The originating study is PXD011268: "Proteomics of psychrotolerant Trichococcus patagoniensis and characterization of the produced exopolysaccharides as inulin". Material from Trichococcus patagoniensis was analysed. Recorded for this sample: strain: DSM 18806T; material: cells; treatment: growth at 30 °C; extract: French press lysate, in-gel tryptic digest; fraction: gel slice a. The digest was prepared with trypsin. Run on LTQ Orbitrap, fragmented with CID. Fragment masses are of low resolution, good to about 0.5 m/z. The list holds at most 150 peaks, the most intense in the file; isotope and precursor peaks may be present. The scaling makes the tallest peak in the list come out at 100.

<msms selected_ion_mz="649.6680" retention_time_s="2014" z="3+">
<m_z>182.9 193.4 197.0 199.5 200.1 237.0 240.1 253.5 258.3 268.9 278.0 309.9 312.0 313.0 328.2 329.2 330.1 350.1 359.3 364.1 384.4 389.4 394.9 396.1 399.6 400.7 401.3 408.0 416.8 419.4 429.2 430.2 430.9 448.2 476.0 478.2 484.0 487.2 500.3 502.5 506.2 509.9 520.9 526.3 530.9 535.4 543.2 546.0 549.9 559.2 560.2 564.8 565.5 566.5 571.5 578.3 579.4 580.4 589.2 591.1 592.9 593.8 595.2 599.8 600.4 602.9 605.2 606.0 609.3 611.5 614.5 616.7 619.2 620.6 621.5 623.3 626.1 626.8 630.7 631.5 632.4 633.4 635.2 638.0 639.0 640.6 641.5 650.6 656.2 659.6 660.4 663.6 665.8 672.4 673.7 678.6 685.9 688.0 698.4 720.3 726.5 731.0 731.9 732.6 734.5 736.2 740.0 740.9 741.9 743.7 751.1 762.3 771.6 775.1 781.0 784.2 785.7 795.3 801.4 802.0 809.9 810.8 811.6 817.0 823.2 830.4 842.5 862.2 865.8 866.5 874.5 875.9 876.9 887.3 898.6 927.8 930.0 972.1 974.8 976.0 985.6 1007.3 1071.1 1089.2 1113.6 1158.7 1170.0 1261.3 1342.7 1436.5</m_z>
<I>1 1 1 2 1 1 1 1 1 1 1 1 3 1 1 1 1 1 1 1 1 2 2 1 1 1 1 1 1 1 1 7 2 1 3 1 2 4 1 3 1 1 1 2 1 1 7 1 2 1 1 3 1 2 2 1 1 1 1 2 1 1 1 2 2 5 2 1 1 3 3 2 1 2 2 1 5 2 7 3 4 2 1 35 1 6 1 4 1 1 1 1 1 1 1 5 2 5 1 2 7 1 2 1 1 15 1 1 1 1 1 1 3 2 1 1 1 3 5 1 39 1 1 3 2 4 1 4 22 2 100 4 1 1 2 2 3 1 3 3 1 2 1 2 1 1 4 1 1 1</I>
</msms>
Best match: AQEFEEQLLKENEALR, probability 0.99
Modified residues: none | Elemental formula: C84H135N23O30 | Mass error: +3.9 ppm | Intensity explained: 41% | Bond coverage: 6 of 15 | Protein match: Septation ring formation regulator EzrA (ezrA, A0A2T5IR57) | Location: 351-366 | Neutral mass: 1945.982 Da | Residues whose order the peaks leave open: A1-Q2, E6-Q7, L8-A14, L15-R16
Peak identities: 874.5 -> y14 2+, 809.9 -> y13 2+, 865.8 -> y14-H2O 2+ or y14-NH3 2+, 736.2 -> y12 2+, 543.2 -> y9 2+, 830.4 -> b14 2+, 476.0 -> b4, 605.2 -> b5